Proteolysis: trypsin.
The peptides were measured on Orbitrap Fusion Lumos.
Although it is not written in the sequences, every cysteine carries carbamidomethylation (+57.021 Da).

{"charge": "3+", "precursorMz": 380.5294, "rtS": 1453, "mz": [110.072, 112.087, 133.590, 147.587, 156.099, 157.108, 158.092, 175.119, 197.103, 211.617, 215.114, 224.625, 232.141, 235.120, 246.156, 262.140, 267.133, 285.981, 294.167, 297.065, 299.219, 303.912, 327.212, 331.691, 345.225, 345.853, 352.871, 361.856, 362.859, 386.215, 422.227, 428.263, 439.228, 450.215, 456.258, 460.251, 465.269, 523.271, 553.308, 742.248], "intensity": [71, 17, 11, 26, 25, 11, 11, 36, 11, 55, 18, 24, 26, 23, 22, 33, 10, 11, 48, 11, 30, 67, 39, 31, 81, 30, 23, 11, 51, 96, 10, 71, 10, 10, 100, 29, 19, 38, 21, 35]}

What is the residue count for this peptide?
Its length is 10 residues.

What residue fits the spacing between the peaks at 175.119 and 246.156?
The separation is 71.037, consistent with alanine (A) at residue mass 71.037.

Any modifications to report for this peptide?
Yes. Reportable: oxidation on M8.

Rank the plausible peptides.
RGIEPHGM[+15.9949]AR (0.99)

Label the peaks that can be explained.
175.119 y1; 246.156 y2; 197.103 y3++; 450.215 y4; 327.212 b3; 456.258 b4; 553.308 b5; 157.108 y1-H2O; 158.092 y1-NH3; 386.215 y4-CH4SO; 523.271 y5-CH4SO; 439.228 b4-NH3; 299.219 a3; 428.263 a4; 110.072 immonium H; 112.087 immonium R-NH3

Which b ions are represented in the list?
b3, b4 and b5.

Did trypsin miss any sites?
No cut occurred after R1, so the count is 1.